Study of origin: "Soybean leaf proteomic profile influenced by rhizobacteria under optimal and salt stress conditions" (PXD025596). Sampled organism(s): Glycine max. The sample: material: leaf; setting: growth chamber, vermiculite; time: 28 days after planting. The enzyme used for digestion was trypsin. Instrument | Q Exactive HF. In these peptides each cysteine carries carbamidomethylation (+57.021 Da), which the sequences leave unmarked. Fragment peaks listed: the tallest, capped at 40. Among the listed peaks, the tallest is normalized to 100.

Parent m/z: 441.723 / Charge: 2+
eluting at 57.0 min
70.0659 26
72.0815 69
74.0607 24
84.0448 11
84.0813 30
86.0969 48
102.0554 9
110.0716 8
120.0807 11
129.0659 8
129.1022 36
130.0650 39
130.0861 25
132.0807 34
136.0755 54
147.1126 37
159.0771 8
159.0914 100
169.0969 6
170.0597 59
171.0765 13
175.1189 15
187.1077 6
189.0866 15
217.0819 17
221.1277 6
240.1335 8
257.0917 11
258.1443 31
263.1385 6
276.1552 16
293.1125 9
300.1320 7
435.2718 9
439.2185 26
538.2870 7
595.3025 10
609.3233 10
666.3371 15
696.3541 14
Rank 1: WSAVYEK
Assignment confidence: 99%
Competing matches: -
Modified residues: none
Molecular formula: C42H59N9O12
Theoretical neutral mass: 881.4283 Da
Intensity explained: 56%
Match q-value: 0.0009
Order taken from the database: none
Fragment matches: y(1) = 147.1126, y(2) = 276.1552, y(3) = 439.2185, y(4) = 538.2870, y(5) = 609.3233, y(6) = 696.3541, y(1)-H2O = 129.1022, y(1)-NH3 = 130.0861, y(2)-H2O = 258.1443, int. SA = 159.0771, int. VY = 263.1385, int. YE = 293.1125, Imm-V = 72.0815, Imm-E-H2O = 84.0448, Imm-K-NH3 = 84.0813, Imm-E = 102.0554, Imm-Y = 136.0755, Imm-W = 159.0914